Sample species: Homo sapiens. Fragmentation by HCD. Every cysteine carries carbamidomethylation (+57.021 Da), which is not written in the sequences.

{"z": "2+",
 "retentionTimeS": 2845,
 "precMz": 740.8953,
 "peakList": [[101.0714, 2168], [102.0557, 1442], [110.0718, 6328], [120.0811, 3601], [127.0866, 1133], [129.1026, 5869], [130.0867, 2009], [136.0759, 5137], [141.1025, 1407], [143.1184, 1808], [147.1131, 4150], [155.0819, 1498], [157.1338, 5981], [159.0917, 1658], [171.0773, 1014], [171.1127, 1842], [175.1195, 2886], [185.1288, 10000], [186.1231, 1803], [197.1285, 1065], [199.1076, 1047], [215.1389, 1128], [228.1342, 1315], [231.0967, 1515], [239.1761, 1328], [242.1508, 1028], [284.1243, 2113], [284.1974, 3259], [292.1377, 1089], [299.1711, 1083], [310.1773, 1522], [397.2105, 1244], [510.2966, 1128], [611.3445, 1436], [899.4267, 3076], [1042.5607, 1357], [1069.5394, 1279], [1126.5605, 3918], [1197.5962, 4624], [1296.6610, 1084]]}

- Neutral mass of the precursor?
  1479.776 Da [(m/z − 1.00728) × 2].

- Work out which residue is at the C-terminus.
  K, lysine.

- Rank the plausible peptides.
  ALVAGGICQTSIYK
Confidence: very strong, 99%

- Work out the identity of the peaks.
  m/z 147.1131: y(1)
m/z 310.1773: y(2)
m/z 510.2966: y(4)
m/z 611.3445: y(5)
m/z 899.4267: y(7)
m/z 1069.5394: y(9)
m/z 1126.5605: y(10)
m/z 1197.5962: y(11)
m/z 1296.6610: y(12)
m/z 185.1288: b(2)
m/z 284.1974: b(3)
m/z 129.1026: y(1)-H2O
m/z 130.0867: y(1)-NH3
m/z 157.1338: a(2)
m/z 143.1184: internal VA-CO
m/z 171.1127: internal VA
m/z 228.1342: internal VAG
m/z 299.1711: internal AGGI
m/z 101.0714: imm Q
m/z 136.0759: imm Y

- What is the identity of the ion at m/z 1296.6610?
  The ion at m/z 1296.6610 is y(12), corresponding to the last 12 residues (VAGGICQTSIYK), charge 1+.